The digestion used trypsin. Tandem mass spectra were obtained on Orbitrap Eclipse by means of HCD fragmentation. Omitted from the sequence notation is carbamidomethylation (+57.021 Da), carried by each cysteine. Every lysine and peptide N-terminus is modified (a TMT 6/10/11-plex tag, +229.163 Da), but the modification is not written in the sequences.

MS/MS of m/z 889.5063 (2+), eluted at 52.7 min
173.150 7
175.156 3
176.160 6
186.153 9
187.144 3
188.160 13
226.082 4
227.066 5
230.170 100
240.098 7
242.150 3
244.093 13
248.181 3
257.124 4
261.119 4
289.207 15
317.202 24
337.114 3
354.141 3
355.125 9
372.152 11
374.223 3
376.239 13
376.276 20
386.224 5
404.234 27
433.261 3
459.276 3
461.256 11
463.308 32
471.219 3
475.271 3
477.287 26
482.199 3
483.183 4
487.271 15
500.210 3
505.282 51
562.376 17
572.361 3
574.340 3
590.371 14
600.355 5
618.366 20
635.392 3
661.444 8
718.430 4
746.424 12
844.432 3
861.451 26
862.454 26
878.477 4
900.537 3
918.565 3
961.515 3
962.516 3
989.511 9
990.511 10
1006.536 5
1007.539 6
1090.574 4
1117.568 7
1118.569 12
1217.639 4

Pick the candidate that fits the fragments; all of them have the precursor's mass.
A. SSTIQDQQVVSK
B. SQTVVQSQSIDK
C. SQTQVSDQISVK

Candidate A. b and y ions matched to peaks: 12 for A, 2 for B and 3 for C.

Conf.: 99%
Matched peaks: y1 = 376.28, y2 = 463.31, y3 = 562.38, y4 = 661.44, b1 = 317.20, b2 = 404.23, b3 = 505.28, b4 = 618.37, b5 = 746.42, b6 = 861.45, b7 = 989.51, b8 = 1117.57, y6-NH3 = 900.54, b2-H2O = 386.22, b3-H2O = 487.27, b4-H2O = 600.36, b6-NH3 = 844.43, a1 = 289.21, a2 = 376.24, a3 = 477.29, a4 = 590.37, a5 = 718.43, a7 = 961.52, int IQ = 242.15, int QD = 244.09, int QQ = 257.12, int QDQ = 372.15, int DQQV = 471.22, int QDQQ = 500.21, whole tag = 230.17, b6 isotope = 862.45, a7 isotope = 962.52, b7 isotope = 990.51